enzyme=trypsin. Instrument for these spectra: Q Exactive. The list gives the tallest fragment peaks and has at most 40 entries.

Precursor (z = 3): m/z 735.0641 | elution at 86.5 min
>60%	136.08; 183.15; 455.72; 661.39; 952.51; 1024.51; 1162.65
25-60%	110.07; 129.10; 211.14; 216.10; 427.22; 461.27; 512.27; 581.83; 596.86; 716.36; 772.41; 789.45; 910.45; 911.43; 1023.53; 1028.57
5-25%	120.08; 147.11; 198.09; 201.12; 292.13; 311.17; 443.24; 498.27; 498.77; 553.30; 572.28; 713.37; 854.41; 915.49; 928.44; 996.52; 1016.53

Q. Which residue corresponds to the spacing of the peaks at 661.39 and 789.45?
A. A difference of 128.06 is observed; it matches glutamine (Q), residue mass 128.06.

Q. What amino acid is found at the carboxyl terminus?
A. Lysine, K.

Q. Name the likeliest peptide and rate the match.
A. QSLLEYHGIPIYQSISNLK (very high, 99%)

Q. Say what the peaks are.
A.
147.11,y1+
461.27,y4+
661.39,y6+
789.45,y7+
952.51,y8+
1162.65,y10+
581.83,y10++
216.10,b2+
129.10,y1-H2O+
772.41,y7-NH3+
198.09,b2-H2O+
311.17,b3-H2O+
553.30,b5-H2O+
716.36,b6-H2O+
854.41,b7-NH3+
427.22,b7-H2O++
910.45,b8-H2O+
911.43,b8-NH3+
455.72,b8-H2O++
1023.53,b9-H2O+
1024.51,b9-NH3+
512.27,b9-H2O++
183.15,IP-CO internal
201.12,SL internal
211.14,IP internal
292.13,YQ internal
110.07,imm H
136.08,imm Y

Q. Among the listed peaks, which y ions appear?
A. y1, y4, y6, y7, y8 and y10.

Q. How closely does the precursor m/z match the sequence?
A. m/z calculated: 735.0634. Resulting error: +0.9 ppm.